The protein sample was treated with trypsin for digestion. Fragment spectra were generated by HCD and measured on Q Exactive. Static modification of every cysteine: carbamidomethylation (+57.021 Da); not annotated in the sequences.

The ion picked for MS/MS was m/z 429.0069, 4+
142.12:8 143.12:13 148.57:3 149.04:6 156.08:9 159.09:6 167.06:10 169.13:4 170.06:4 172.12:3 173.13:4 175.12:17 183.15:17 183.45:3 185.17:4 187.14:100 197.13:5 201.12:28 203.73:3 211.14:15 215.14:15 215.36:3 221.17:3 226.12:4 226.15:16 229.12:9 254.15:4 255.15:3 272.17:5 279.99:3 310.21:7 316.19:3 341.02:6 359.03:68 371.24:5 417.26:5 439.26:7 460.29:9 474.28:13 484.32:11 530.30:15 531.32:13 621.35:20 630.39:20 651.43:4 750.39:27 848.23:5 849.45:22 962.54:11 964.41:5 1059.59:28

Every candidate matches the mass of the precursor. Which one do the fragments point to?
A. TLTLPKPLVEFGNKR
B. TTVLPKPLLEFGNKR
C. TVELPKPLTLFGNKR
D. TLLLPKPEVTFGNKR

Answer: A
Matching the b and y ions to the spectrum gives 11 for A, 5 for B, 5 for C and 5 for D.

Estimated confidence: very high
Explained peaks:
175.12: y1 +R
417.26: y3 +NK
474.28: y4 +G
621.35: y5 +F
750.39: y6 +E
849.45: y7 +V
962.54: y8 +L
1059.59: y9 +P
530.30: y9^2
215.14: b2 +TL
316.19: b3 +T
197.13: b2-H2O
187.14: a2
183.15: int LP-CO
201.12: int VE-CO
211.14: int LP
226.15: int PK
229.12: int VE
310.21: int PLV
439.26: int PLVE